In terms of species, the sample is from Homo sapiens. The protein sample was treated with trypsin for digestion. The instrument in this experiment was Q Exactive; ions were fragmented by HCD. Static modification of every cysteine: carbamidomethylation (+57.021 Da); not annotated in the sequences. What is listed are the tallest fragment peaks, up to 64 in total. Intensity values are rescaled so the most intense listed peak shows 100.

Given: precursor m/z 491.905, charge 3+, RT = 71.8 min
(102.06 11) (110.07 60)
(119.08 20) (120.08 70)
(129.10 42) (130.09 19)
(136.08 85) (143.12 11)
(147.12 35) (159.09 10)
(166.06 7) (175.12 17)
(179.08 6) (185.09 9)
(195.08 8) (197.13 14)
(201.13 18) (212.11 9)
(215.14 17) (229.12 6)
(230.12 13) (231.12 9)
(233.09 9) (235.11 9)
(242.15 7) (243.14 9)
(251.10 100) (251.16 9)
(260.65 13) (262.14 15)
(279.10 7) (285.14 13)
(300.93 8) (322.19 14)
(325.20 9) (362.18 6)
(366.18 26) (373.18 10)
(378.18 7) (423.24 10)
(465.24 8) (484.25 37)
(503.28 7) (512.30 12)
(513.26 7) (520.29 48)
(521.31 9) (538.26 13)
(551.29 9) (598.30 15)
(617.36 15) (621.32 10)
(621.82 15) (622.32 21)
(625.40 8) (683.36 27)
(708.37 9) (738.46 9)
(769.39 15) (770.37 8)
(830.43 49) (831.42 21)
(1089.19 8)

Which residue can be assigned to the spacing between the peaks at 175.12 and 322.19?
The distance between the peaks is 147.07, which fits the residue mass of phenylalanine (F), 147.07.

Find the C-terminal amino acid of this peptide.
The residue is arginine (R).

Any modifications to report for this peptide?
No modification to report.

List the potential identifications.
DYDIHFYPTFR
Confidence: 0.99

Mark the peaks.
110.07 imm. H | 120.08 imm. F | 136.08 imm. Y | 175.12 y1 | 201.13 internal DI-CO | 229.12 internal DI | 251.10 a2 | 251.16 internal IH | 260.65 y4++ | 279.10 b2 | 285.14 internal HF | 322.19 y2 | 362.18 internal YPT | 366.18 internal DIH | 423.24 y3 | 484.25 y7++ | 513.26 internal DIHF | 520.29 y4 | 598.30 y9++ | 683.36 y5 | 830.43 y6

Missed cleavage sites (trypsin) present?
Missed sites: 0.